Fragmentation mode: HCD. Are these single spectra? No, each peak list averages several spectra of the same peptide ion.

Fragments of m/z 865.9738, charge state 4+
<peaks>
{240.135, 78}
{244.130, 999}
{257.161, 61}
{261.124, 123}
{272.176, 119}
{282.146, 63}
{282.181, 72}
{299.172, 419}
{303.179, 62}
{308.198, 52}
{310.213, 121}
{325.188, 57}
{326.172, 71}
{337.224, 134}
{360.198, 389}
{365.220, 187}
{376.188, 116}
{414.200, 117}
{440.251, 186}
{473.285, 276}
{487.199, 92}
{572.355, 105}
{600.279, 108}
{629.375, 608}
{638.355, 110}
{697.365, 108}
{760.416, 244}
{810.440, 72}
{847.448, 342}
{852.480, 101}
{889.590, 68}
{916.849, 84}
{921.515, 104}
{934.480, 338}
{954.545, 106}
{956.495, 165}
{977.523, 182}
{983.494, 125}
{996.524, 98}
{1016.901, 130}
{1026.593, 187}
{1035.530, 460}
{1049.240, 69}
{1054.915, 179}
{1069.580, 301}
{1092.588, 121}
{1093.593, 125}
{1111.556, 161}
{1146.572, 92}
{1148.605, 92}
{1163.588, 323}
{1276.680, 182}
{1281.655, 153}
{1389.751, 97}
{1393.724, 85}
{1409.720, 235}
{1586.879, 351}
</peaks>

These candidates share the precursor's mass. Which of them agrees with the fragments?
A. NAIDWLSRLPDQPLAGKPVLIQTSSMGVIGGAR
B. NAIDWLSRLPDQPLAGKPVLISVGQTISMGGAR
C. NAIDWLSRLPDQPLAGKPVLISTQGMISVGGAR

Answer: A

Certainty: 99%
Assignments: 257.16 (int(AGK)), 282.15 (b3-NH3+), 282.18 (int(PLA)), 299.17 (b3+), 303.18 (y3+), 310.21 (int(PVL)), 326.17 (int(LPD)), 360.20 (y4+), 414.20 (b4+), 473.29 (y5+), 572.36 (y6+), 600.28 (b5+), 629.38 (y7+), 760.42 (y8+), 810.44 (b14++), 847.45 (y9+), 916.85 (y27+++), 921.52 (y19++), 934.48 (y10+), 954.55 (y28+++), 956.50 (b8+), 1026.59 (y21++), 1035.53 (y11+), 1054.92 (y30+++), 1069.58 (b9+), 1146.57 (y12-NH3+), 1163.59 (y12+), 1276.68 (y13+), 1281.66 (b11+), 1389.75 (y14+), 1409.72 (b12+)